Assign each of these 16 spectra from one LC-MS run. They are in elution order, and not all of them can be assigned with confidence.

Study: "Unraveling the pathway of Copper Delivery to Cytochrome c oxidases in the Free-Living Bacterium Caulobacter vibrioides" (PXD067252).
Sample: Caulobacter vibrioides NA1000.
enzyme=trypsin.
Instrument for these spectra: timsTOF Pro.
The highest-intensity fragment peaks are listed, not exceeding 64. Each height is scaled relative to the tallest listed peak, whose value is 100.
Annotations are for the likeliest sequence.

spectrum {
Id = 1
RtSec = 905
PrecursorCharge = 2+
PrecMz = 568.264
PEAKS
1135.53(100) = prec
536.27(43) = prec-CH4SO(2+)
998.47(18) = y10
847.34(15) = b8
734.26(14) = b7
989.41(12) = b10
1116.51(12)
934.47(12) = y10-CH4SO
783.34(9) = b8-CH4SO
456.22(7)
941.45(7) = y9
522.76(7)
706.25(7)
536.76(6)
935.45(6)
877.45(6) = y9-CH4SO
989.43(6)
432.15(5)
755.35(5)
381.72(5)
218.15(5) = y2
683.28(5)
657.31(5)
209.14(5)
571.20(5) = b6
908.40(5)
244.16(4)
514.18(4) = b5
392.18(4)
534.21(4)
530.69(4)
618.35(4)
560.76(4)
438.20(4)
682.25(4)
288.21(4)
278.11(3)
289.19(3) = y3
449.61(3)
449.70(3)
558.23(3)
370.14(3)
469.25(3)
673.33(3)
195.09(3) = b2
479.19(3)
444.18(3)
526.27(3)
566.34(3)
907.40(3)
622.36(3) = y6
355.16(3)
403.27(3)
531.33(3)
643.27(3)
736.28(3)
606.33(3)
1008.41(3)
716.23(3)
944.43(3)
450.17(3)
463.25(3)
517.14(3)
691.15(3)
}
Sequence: HGGM(ox)DGYIAAK, probability 99%
Modified residues: oxidation on M4; Theoretical neutral mass: 1134.5128 Da; Bonds covered: 8 of 10; Protein match: UDP-N-acetylmuramoylalanine--D-glutamate ligase (murD, B8H096); Position in protein: 200-210; Order not fixed by the main ion series: G3-D5

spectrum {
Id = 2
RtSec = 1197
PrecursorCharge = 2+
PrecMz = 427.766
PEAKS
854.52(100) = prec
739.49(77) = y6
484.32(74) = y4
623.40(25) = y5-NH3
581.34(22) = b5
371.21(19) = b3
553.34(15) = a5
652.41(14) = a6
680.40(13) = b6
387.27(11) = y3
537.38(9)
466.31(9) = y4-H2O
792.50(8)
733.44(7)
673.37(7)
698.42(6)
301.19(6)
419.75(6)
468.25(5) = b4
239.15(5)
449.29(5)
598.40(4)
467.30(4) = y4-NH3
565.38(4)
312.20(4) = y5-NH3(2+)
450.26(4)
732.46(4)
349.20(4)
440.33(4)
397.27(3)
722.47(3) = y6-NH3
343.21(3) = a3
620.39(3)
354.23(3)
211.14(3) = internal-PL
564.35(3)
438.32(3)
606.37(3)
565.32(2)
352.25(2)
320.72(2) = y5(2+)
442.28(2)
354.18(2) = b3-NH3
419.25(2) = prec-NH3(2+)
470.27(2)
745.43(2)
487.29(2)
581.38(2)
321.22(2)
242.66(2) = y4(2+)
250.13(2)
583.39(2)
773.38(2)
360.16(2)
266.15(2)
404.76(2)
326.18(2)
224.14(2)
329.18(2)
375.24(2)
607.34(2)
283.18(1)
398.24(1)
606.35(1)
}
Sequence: DVRPLVR, probability 99%
Modified residues: none; Theoretical neutral mass: 853.5134 Da; Bonds covered: 6 of 6; Protein match: Zn-dependent protease TldD (CCNA_03522, A0A0H3CDI5); Position in protein: 178-184; Order not fixed by the main ion series: none

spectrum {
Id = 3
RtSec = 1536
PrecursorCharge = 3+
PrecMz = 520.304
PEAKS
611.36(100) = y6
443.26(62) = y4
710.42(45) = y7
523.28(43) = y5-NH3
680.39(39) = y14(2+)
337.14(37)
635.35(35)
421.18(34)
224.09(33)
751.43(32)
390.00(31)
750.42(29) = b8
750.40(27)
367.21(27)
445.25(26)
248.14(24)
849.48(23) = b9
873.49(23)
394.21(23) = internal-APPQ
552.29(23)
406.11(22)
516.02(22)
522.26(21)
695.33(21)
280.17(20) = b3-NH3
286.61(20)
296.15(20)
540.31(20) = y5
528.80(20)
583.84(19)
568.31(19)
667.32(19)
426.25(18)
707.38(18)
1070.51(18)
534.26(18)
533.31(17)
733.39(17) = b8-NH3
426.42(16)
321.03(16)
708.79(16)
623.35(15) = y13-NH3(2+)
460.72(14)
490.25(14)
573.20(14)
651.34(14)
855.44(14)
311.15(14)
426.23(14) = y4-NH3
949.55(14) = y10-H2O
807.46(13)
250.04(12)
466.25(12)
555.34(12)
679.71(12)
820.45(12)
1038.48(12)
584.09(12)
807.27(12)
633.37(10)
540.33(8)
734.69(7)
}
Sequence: AKPPTPASVVAPPQAK, probability 90%
Modified residues: none; Theoretical neutral mass: 1557.8879 Da; Bonds covered: 6 of 15; Protein match: phospholipase C (CCNA_03126, A0A0H3CCF7); Position in protein: 485-500; Order not fixed by the main ion series: A1-K2, P3-S8, P13-K16

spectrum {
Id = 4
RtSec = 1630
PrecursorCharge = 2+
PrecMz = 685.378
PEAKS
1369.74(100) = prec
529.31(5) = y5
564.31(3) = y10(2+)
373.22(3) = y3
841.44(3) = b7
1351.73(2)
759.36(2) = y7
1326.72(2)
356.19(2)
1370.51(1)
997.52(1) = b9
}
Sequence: IEVLRDDGVPTR, probability 90%
Modified residues: none; Theoretical neutral mass: 1368.7361 Da; Bonds covered: 4 of 11; Protein match: DUF4139 domain-containing protein (CCNA_01090, A0A0H3C8L8); Position in protein: 134-145; Order not fixed by the main ion series: I1-E2, V3-R5, G8-V9, P10-R12

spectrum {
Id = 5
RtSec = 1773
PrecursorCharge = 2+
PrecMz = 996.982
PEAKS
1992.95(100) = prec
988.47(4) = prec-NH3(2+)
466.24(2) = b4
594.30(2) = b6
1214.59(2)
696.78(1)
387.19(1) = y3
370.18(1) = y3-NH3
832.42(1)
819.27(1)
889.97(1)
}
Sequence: HSQIGAWASDQSQPLPDR, probability 60%

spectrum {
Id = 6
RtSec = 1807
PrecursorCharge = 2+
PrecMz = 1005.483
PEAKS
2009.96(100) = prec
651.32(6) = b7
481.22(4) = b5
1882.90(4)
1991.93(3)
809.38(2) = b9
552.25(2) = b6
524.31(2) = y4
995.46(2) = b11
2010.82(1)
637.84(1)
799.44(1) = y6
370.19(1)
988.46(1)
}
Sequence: GAHSQAVSAADTDQFYLTK, probability 90%
Modified residues: none; Theoretical neutral mass: 2008.9490 Da; Bonds covered: 7 of 18; Protein match: Cytochrome bo(3) ubiquinol oxidase subunit 3 (qoxC, A0A0H3C8B9); Position in protein: 2-20; Order not fixed by the main ion series: G1-Q5, S8-A9, A10-D11, T12-D13, Q14-F15, Y16-K19

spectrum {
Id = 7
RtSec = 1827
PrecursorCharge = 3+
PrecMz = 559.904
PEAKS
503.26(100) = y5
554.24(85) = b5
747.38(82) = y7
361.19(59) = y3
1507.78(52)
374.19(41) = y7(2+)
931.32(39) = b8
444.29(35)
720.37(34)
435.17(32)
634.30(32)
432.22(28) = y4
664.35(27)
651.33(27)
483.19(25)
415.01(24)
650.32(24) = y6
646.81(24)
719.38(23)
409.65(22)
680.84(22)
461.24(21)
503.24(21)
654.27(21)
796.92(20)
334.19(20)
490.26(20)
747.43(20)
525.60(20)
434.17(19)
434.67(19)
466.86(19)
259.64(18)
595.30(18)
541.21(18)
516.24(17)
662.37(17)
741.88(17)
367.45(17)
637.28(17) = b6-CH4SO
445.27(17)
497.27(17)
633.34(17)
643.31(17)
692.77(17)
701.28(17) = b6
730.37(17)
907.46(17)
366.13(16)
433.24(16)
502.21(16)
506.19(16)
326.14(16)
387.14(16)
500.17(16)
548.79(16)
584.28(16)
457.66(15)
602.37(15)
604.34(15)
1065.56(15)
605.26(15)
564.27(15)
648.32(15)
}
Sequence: VHMDAM(ox)DDPFAAADR, probability 90%; else VHM(ox)DAMDDPFAAADR, probability 10%
Same sequence; the site is what is uncertain.
Modified residues: oxidation on M6; Theoretical neutral mass: 1676.6923 Da; Bonds covered: 7 of 14; Protein match: Metallophosphatase domain protein (CCNA_03353, A0A0H3CEN8); Position in protein: 126-140; Order not fixed by the main ion series: V1-A5, A13-R15

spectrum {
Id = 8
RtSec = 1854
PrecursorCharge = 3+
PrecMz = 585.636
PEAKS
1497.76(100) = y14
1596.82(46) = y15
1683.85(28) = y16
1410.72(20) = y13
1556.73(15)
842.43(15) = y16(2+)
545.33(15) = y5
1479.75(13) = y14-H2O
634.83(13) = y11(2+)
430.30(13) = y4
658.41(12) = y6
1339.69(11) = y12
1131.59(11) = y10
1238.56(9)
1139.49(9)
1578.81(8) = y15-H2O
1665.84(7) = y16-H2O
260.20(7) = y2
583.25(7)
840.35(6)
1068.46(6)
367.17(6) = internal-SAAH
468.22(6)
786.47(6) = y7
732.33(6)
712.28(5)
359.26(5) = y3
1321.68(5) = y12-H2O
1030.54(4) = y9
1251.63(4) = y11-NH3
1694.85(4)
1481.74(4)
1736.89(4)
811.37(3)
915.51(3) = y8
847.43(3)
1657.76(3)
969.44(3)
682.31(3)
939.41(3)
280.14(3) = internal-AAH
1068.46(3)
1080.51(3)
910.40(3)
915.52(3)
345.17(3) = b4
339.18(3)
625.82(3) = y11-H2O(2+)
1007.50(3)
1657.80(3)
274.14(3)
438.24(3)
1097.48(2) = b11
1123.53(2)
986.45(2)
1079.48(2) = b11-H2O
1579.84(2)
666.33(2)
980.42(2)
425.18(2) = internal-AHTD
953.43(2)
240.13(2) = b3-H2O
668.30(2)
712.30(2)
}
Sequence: ASVSAAHTDEQIDAVLK, probability 99%
Modified residues: none; Theoretical neutral mass: 1753.8846 Da; Bonds covered: 15 of 16; Protein match: Serine palmitoyltransferase (spt, A0A0H3C7E9); Position in protein: 368-384; Order not fixed by the main ion series: L16-K17

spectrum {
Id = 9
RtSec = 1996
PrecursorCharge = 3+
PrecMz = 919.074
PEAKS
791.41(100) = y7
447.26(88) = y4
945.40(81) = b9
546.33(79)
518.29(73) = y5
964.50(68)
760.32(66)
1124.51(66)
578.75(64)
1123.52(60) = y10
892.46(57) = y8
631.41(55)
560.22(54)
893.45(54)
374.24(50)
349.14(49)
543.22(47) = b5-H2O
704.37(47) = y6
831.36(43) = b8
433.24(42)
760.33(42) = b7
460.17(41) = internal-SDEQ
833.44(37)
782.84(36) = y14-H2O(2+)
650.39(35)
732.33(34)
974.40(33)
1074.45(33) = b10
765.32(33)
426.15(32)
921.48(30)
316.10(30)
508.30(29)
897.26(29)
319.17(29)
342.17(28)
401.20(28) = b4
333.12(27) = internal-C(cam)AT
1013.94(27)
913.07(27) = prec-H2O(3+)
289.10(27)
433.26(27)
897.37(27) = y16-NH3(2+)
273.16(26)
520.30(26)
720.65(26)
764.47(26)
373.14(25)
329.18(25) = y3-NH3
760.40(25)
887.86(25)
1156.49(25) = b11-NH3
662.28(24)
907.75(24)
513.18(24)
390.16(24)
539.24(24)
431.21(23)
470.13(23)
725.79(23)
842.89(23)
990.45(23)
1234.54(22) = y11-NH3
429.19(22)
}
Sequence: SLAEC(cam)QAANEVSDEQC(cam)ATSWATAQK, probability 90%
Modified residues: carbamidomethylation on C5 and carbamidomethylation on C16; Theoretical neutral mass: 2754.1861 Da; Bonds covered: 11 of 24; Protein match: Conserved hypothetical membrane protein (CCNA_02451, A0A0H3CAP1); Position in protein: 52-76; Order not fixed by the main ion series: S1-E4, C5-A7, V11-Q15, C16-A17, T22-K25

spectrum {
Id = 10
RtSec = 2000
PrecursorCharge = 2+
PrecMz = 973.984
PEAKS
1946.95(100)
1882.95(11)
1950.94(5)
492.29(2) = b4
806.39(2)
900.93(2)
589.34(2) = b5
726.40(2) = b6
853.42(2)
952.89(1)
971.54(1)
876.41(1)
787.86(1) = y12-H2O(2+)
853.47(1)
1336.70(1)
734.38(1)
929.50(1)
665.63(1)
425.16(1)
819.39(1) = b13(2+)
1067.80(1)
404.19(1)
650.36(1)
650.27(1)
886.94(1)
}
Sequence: LQLHPHPVEFEM(ox)YYK, probability 90%
Modified residues: oxidation on M12; Theoretical neutral mass: 1945.9397 Da; Bonds covered: 4 of 14; Protein match: Glutamine synthetase (glnA, A0A0H3C9D7); Position in protein: 454-468; Order not fixed by the main ion series: L1-H4, P7-Y13, Y14-K15

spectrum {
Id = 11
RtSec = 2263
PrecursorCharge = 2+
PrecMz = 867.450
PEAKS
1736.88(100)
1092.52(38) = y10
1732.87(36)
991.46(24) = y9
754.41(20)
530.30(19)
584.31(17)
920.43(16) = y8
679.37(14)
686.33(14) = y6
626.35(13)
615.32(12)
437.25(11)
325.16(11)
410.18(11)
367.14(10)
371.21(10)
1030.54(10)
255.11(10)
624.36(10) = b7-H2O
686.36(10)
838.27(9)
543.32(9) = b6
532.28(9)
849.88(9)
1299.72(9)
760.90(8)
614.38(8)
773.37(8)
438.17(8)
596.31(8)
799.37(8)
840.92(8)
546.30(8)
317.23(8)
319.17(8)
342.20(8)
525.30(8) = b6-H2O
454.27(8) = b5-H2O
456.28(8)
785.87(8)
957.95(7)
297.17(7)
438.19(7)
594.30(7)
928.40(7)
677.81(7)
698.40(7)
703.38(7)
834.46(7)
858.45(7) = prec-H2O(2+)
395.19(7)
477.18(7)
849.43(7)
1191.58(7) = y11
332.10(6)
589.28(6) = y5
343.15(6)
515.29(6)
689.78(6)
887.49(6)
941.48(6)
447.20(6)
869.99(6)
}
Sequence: LVTTGAVTAFSPMPGER, probability 90%
Modified residues: none; Theoretical neutral mass: 1732.8818 Da; Bonds covered: 6 of 16; Protein match: Phosphodiesterase I/nucleotide pyrophosphatase (CCNA_01336, A0A0H3C690); Position in protein: 264-280; Order not fixed by the main ion series: L1-A6, F10-S11, M13-R17

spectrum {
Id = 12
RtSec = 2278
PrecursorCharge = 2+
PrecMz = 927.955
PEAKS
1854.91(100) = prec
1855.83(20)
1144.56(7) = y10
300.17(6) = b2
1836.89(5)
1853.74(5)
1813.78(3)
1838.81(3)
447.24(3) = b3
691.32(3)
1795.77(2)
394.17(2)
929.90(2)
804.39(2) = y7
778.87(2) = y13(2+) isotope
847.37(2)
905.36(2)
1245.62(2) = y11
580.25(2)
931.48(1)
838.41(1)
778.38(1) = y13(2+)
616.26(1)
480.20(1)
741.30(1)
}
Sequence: LWFYTPDKLSQEDGR, probability 90%
Modified residues: none; Theoretical neutral mass: 1853.8948 Da; Bonds covered: 5 of 14; Protein match: Glutathione synthetase (gshB, Q9ABS9); Position in protein: 36-50; Order not fixed by the main ion series: L1-W2, P6-K8, L9-R15

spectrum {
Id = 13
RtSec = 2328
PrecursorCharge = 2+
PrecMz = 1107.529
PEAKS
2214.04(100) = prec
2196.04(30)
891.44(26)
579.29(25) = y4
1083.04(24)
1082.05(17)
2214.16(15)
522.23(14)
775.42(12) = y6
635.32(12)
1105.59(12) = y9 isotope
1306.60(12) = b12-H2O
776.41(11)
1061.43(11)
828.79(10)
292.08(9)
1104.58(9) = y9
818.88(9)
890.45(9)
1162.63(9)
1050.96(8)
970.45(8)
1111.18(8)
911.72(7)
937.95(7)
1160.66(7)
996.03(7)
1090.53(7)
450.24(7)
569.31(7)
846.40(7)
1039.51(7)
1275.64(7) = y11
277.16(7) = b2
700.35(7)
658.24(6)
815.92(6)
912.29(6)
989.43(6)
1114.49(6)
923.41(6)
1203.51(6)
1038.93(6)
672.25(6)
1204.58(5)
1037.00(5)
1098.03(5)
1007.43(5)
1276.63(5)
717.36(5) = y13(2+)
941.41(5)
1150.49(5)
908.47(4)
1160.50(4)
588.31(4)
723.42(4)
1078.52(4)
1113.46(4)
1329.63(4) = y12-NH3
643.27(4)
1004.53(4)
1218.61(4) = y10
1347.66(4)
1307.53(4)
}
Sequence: LYEDIM(ox)SAGNTIDPVEQFR, probability 99%
Modified residues: oxidation on M6; Theoretical neutral mass: 2213.0310 Da; Bonds covered: 7 of 18; Protein match: Peptidyl-dipeptidase DCP (CCNA_03816, A0A0H3CG38); Position in protein: 666-684; Order not fixed by the main ion series: L1-Y2, E3-M6, S7-A8, T11-D13, P14-V15, E16-R19

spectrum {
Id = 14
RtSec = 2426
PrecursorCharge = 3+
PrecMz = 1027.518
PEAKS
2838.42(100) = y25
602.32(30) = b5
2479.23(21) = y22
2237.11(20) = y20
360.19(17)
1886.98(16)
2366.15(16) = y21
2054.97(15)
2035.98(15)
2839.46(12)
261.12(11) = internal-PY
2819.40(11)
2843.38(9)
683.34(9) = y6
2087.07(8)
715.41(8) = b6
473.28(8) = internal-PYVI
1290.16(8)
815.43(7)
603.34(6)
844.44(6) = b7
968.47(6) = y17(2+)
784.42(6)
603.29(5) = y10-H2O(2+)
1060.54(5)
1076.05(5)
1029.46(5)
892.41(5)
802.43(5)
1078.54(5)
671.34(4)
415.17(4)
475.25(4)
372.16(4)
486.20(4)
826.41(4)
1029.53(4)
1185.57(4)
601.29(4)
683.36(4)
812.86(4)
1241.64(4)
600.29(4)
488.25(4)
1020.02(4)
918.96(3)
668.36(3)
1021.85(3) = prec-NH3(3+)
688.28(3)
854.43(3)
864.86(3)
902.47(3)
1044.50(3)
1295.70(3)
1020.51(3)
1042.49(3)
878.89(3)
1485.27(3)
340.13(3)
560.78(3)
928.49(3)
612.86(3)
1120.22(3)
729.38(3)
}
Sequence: IEPYVIESITTQGGQQIFQHQPPQGER, probability 60%

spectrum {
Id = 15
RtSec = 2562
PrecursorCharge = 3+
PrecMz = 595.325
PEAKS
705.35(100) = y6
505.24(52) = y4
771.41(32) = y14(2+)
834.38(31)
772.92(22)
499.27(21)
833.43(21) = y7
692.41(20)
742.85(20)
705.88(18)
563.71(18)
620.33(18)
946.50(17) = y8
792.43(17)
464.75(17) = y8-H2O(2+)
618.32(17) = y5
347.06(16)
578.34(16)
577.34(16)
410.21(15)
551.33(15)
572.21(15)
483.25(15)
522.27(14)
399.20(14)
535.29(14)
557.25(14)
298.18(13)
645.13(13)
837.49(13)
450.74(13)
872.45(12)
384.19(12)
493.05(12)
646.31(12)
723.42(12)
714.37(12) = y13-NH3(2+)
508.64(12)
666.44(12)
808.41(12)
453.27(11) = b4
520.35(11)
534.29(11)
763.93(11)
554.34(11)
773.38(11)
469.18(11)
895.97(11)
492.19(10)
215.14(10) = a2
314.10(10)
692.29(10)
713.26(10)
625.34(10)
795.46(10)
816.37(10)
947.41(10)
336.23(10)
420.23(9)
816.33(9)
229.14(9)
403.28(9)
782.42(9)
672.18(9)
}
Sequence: EIPILNGTIQSLSQDR, probability 90%
Modified residues: none; Theoretical neutral mass: 1782.9476 Da; Bonds covered: 7 of 15; Protein match: Membrane fusion protein (MFP) family protein (rsaE, A0A0H3C6E1); Position in protein: 355-370; Order not fixed by the main ion series: E1-I2, P3-I4, L5-T8, S13-R16

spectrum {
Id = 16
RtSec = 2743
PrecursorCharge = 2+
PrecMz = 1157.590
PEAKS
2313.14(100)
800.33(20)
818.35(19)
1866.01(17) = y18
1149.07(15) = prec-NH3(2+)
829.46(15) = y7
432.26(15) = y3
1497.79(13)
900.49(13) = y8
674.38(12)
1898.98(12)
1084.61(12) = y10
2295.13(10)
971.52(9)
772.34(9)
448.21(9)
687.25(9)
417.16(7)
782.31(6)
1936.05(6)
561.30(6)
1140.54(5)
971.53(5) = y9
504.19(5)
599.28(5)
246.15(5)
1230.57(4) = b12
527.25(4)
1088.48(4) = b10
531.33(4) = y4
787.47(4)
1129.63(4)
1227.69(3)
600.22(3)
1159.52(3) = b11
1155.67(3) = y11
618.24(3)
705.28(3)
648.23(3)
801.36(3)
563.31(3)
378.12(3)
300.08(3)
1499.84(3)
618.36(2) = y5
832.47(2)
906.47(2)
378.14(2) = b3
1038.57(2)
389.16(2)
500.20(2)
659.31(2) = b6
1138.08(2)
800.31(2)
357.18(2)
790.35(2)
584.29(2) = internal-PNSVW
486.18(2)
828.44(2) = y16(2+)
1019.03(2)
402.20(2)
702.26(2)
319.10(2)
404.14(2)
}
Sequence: DFDAPLNSDIAALAAPNSVWVK, probability 99%
Modified residues: none; Theoretical neutral mass: 2313.1641 Da; Bonds covered: 12 of 21; Protein match: Acetolactate synthase (CCNA_00397, A0A0H3C5S6); Position in protein: 106-127; Order not fixed by the main ion series: D1-D3, P5-L6, N7-I10, P16-N17, W20-K22
Probably mixed in: DSDVSNSLPDGVLDNILISDAR [z=2] - 417.16 = b4 | 504.19 = b5 | 674.38 = y6 | 787.47 = y7 | 818.35 = b8 | 1497.79 = y14 | 1898.98 = y18